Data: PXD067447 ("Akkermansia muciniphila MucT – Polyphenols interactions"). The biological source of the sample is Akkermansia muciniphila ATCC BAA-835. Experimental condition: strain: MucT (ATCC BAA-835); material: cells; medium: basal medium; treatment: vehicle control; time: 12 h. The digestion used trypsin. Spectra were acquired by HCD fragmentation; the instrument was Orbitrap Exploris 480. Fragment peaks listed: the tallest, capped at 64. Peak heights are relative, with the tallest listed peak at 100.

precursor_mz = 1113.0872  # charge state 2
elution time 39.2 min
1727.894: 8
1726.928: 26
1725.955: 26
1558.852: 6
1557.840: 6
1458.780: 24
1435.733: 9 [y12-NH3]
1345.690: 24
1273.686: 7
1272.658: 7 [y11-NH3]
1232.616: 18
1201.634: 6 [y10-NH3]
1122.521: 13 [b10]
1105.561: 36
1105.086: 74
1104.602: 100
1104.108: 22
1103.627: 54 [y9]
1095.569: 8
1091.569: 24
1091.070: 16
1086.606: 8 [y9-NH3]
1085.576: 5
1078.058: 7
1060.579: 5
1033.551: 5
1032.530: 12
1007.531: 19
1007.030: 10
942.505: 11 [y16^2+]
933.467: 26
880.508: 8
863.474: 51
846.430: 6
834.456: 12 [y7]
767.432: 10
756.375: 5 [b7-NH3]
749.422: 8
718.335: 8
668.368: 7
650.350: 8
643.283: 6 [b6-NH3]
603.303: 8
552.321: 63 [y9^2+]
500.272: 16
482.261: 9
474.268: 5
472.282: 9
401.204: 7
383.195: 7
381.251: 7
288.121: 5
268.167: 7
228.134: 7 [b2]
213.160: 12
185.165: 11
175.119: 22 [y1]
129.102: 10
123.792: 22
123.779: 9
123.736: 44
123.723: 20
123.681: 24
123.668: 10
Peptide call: LNNFNGLYADLRGTTLC[Propionamide]LR
Posterior probability: 0.35
Measured neutral mass: 2224.160 Da